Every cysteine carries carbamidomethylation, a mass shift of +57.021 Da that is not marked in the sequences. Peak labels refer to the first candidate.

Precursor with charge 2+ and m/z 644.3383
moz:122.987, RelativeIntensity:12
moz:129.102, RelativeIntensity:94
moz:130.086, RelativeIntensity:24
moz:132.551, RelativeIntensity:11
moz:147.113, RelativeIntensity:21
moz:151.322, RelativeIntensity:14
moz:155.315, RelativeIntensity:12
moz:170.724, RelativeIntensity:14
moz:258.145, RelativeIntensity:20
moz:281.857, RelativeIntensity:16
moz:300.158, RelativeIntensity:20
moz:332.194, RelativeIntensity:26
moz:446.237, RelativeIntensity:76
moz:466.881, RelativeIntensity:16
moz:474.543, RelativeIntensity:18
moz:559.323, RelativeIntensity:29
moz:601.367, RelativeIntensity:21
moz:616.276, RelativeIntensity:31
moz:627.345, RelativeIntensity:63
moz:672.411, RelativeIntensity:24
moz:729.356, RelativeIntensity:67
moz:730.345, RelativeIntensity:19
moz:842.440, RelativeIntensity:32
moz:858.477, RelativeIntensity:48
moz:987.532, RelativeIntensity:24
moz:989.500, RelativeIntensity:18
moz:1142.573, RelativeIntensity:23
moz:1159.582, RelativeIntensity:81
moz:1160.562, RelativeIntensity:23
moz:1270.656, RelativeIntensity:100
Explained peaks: {"129.10": "y1-H2O", "130.09": "y1-NH3", "147.11": "y1", "258.15": "y2-NH3", "332.19": "y3", "446.24": "y4", "559.32": "y5", "616.28": "b5", "672.41": "y6", "729.36": "b6", "842.44": "b7", "858.48": "y7", "987.53": "y8", "1159.58": "y10"}
Best candidate: KGDEWIINGQK
Assignment confidence: 0.99
Could also be: none
Modified residues: none
Formula: C57H90N16O18
Precursor error: +0.1 ppm
Matched intensity: 60%
Backbone bonds with an ion: 8 of 10
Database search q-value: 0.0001
Neutral mass: 1286.662 Da

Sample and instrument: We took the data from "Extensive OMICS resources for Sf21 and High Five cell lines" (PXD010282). Species in the dataset: Spodoptera frugiperda and Trichoplusia ni. Experimental condition: strain: High Five; material: cells; extract: tryptic peptides, high pH reversed-phase prefractionated; method: MaxQuant Andromeda peak list, HCD FTMS. Protein digestion was performed with trypsin. Note that fragments of known charge are reported as if singly charged.